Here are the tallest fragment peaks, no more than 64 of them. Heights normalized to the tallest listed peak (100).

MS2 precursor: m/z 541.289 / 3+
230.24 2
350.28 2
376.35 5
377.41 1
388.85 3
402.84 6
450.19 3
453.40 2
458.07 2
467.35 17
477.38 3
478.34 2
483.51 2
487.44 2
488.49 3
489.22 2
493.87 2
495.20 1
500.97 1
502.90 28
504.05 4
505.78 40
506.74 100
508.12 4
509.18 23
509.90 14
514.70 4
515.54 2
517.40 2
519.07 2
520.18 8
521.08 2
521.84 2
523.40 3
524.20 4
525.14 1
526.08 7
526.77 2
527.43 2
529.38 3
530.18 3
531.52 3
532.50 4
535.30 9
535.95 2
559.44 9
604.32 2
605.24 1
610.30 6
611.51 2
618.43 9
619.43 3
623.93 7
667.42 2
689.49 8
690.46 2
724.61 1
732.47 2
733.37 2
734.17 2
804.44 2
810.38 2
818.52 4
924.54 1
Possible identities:
  RGPPSDGHEALEK[TMT6plex] 0.99
Molecular formula: C66[13C]4H113N20[15N]O23 | Theoretical neutral mass: 1620.8423 Da | Backbone bonds with an ion: 6 of 12 | Precursor neutral mass: 1620.845 Da
Assigned peaks: y7^2+ at 506.74, b10^2+ at 502.90, b9^2+ or a5 at 467.35, parent-H2O^3+ at 535.30, y3 at 618.43, b11^2+ at 559.44, y4 at 689.49, b12^2+ at 623.93, b8^2+ at 402.84, b6 at 610.30, y1 at 376.35, y5 at 818.52, y3 13C at 619.43, b5-H2O at 477.38, y4 13C at 690.46, b8 at 804.44, y1 13C at 377.41

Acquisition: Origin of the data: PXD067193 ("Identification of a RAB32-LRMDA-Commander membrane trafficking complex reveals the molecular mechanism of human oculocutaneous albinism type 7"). The sample is from Homo sapiens. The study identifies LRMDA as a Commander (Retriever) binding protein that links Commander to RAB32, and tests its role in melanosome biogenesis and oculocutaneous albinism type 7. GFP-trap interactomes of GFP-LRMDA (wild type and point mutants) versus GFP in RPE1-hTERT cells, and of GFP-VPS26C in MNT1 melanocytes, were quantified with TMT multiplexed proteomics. Sample details: material: GFP-trap pulldown from cultured cells; treatment: GFP-trap pull-down; method: TMT 10plex, high-pH fractionated, SPS-MS3, Proteome Discoverer result file. Proteolysis: trypsin. Fragmentation = CID. Low-resolution MS/MS; allow 0.5 m/z on fragment masses.